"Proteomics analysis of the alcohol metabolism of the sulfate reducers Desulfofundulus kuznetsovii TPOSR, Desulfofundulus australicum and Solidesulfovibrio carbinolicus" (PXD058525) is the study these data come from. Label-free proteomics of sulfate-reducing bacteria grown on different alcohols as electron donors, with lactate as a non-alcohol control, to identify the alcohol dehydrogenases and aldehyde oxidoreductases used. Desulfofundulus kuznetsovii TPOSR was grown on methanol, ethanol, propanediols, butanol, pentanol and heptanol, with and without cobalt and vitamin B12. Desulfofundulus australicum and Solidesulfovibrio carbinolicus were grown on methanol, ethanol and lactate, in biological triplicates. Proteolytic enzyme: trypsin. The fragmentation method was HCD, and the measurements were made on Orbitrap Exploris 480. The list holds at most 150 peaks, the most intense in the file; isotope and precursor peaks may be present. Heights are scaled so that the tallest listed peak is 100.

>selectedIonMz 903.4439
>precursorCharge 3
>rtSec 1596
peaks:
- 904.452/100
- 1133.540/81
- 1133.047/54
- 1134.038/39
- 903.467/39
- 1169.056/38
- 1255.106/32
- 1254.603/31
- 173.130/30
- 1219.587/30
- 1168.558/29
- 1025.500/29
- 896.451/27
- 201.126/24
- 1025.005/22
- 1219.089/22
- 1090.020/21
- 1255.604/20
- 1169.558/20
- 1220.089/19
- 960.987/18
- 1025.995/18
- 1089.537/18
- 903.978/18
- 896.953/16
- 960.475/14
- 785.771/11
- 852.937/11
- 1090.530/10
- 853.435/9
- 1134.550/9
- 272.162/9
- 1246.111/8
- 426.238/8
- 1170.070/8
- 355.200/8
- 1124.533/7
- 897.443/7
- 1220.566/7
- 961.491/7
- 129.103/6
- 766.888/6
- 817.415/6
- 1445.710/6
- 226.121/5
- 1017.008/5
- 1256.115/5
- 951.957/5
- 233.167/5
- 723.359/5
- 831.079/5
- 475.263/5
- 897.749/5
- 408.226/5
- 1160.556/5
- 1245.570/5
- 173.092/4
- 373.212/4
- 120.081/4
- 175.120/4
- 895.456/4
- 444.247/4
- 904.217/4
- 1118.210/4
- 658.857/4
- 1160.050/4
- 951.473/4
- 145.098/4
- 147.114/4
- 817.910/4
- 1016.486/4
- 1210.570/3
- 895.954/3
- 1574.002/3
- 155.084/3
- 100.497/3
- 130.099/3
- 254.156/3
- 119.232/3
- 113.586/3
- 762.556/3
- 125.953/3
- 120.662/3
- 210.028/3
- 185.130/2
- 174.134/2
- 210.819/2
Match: SIATASEQ[Deamidated]QSATSEEINRSIESVNR
Estimated confidence: 70%
Alternatives: SIATASEQQ[Deamidated]SATSEEINRSIESVNR [30%]
Same sequence; the site is what is uncertain.
Assignments (best match): AT-CO internal (145.098), AT-H2O internal (155.084), AT internal (173.092), a2+ (173.130), a2+ isotope (174.134), y1+ (175.120), IA internal (185.130), b2+ (201.126), b3-H2O+ (254.156), b3+ (272.162), b4-H2O+ (355.200), b4+ (373.212), b5-H2O+ (426.238), b5+ (444.247), y4+ (475.263), y11++ (658.857), y12++ (723.359), y13++ (766.888), y14++ (817.415), y14++ isotope (817.910), y15++ (852.937), y15++ isotope (853.435), y16++ (896.451), y16++ isotope (896.953), precursor-H2O+++ (897.443), precursor-NH3+++ (897.749), y17-H2O++ (951.473), y17-NH3++ (951.957), y17++ (960.475), y18-NH3++ (1016.486), y18++ (1025.005), y18++ isotope (1025.500), y18++ 2nd isotope (1025.995), y19++ (1089.537), y20-NH3++ (1124.533), y20++ (1133.047), y20++ isotope (1133.540), y20++ 2nd isotope (1134.038), y21-NH3++ (1160.050), y21-NH3++ isotope (1160.556), y21++ (1168.558), y21++ isotope (1169.056), y21++ 2nd isotope (1169.558), b23++ (1210.570), y22++ (1219.089), y22++ isotope (1219.587), y22++ 2nd isotope (1220.089), b13-H2O+ (1245.570), y23-NH3++ (1246.111), y23++ (1254.603), y23++ isotope (1255.106), y23++ 2nd isotope (1255.604), y23++ 3rd isotope (1256.115), y12+ (1445.710)